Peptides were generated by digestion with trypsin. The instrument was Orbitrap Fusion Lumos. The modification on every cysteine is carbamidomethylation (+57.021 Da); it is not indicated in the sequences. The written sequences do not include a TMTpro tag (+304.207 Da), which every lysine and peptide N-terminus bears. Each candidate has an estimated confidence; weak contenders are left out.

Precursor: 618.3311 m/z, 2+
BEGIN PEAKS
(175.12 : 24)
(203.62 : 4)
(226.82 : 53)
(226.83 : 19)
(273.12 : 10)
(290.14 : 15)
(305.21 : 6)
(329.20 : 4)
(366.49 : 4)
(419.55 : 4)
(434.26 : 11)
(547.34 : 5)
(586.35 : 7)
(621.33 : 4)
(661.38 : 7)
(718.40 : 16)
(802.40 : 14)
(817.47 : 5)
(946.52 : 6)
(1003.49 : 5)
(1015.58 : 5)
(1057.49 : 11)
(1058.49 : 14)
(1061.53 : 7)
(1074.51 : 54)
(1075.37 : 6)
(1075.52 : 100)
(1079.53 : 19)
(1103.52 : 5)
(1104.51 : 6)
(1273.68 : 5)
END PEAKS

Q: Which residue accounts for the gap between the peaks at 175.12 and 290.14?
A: Peak-to-peak difference 115.02; matches aspartate (D), residue mass 115.03.

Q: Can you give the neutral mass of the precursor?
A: Computed: 1234.648 Da. Method: (m/z − 1.00728) × 2.

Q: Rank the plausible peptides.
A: EINGVEDR
Estimated confidence: 99%
Competing matches: none found

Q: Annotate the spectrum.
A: 175.12 (y1) | 290.14 (y2) | 802.40 (y7) | 434.26 (b1) | 547.34 (b2) | 661.38 (b3) | 718.40 (b4) | 817.47 (b5) | 946.52 (b6) | 1061.53 (b7) | 273.12 (y2-NH3) | 305.21 (intact tag)